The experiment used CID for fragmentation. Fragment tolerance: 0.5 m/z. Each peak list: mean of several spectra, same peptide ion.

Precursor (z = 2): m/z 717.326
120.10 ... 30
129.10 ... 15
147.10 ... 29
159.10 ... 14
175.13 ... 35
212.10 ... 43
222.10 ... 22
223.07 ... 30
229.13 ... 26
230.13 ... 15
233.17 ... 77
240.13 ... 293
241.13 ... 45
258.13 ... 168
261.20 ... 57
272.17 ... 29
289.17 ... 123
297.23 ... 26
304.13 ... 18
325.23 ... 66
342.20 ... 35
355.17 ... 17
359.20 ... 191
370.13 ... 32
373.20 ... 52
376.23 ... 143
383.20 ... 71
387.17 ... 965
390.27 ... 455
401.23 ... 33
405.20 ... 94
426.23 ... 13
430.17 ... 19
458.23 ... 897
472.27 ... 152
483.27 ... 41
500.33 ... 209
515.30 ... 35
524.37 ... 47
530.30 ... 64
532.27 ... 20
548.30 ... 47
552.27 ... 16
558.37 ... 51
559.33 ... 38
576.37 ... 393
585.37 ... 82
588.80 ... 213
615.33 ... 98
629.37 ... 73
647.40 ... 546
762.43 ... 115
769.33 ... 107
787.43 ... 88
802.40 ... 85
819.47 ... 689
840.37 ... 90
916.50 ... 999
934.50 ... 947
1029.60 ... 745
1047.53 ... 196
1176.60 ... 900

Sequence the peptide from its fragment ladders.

The precursor sits at m/z 717.326 with charge 2+, so the neutral mass is 1432.637 Da.

The y ladder begins at 19.018 (water plus a proton) and is read from the C-terminus:
y1 175.13: +156.11 = R
y2 289.17: +114.04 = N
y3 390.27: +101.10 = T
y4 576.37: +186.10 = W
y5 647.40: +71.03 = A
y6 762.43: +115.03 = D
y7 819.47: +57.04 = G
y8 934.50: +115.03 = D
y9 1047.53: +113.03 = L/I
Remaining mass between the last y ion and MH+: 386.11 = unidentified residues

b ions read from the N-terminal end; the starting point is a proton (1.007):
b 240.13: +239.12 = unidentified residues
b 387.17: +147.04 = F
b 500.33: +113.16 = L/I
b 615.33: +115.00 = D
b 787.43: +172.10 = a gap that fits A + T, or D + G (order open)

These steps get as far as <239.12>FLDGDAWTNR, leaving the gaps open. L is written for L/I.

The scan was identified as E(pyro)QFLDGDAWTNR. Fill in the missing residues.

239.12 Da is E(pyro)Q, whose residues add up to 239.091.
Its calculated mass is 1432.637 Da, and the precursor gives 1432.637.

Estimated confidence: secure
Peak assignments:
| m/z | ion |
|---|---|
| 120.10 | imm F |
| 159.10 | imm W |
| 175.13 | y1+ |
| 212.10 | a2+ |
| 222.10 | b2-H2O+ |
| 223.07 | b2-NH3+ |
| 240.13 | b2+ |
| 272.17 | y2-NH3+ |
| 289.17 | y2+ |
| 359.20 | a3+ |
| 370.13 | b3-NH3+ |
| 387.17 | b3+ |
| 390.27 | y3+ |
| 401.23 | y7-H2O++ |
| 472.27 | a4+ |
| 483.27 | b4-NH3+ |
| 500.33 | b4+ |
| 515.30 | y9-H2O++ |
| 524.37 | y9++ |
| 558.37 | y4-H2O+ |
| 576.37 | y4+ |
| 588.80 | y10-H2O++ |
| 615.33 | b5+ |
| 629.37 | y5-H2O+ |
| 647.40 | y5+ |
| 762.43 | y6+ |
| 769.33 | b7-H2O+ |
| 787.43 | b7+ |
| 802.40 | y7-NH3+ |
| 819.47 | y7+ |
| 840.37 | b8-H2O+ |
| 934.50 | y8+ |
| 1047.53 | y9+ |